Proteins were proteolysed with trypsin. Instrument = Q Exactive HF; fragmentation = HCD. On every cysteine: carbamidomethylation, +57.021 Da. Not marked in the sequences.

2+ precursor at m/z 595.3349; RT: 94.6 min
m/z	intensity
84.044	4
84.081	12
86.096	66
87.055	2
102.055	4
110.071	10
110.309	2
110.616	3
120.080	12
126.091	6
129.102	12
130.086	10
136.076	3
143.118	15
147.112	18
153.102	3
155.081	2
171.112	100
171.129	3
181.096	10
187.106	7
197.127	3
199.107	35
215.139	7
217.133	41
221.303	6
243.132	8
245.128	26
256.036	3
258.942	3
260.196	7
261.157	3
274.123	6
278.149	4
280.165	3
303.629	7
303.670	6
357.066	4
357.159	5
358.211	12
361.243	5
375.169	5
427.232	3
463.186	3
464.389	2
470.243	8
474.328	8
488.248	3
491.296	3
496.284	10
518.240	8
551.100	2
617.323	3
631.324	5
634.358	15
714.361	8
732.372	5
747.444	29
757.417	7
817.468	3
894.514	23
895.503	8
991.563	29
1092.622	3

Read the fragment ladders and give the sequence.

Neutral precursor mass: 1188.655 Da, from m/z 595.3349 at charge 2+.

y series from the C-terminal end, starting value H2O + H+ (19.018):
y1 147.112: +128.094 = K
y2 260.196: +113.084 = L/I
y3 361.243: +101.047 = T
y4 474.328: +113.085 = L/I
y5 634.358: +160.030 = C(+57.02)
y6 747.444: +113.086 = L/I
y7 894.514: +147.070 = F
y8 991.563: +97.049 = P
Last y -> MH+ (whole peptide): 198.10 = a gap that fits P + T (order open)

Combined: {198.10}PFLCLTLK. These steps give only the mass of each gap. Any L could be I.

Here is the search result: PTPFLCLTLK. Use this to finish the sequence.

Gap 198.10 -> PT (198.100)
The whole peptide comes to 1188.658 Da, against 1188.655 measured.

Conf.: 0.99
Fragment assignments: {"imm. K-NH3": 84.08, "imm. L/I": 86.10, "imm. F": 120.08, "y1-H2O": 129.10, "y1-NH3": 130.09, "y1": 147.11, "a2": 171.11, "b2-H2O": 181.10, "int. LT-H2O": 197.13, "b2": 199.11, "int. LT": 215.14, "int. PF-CO": 217.13, "int. PF": 245.13, "y2": 260.20, "int. FL": 261.16, "int. LC": 274.12, "b3-H2O": 278.15, "int. CLT-H2O": 357.16, "int. PFL": 358.21, "y3": 361.24, "int. CLT": 375.17, "y4": 474.33, "y8 2+": 496.28, "int. PFLC": 518.24, "int. PFLCL": 631.32, "y5": 634.36, "int. PFLCLT": 732.37, "y6": 747.44, "y7": 894.51, "y8": 991.56}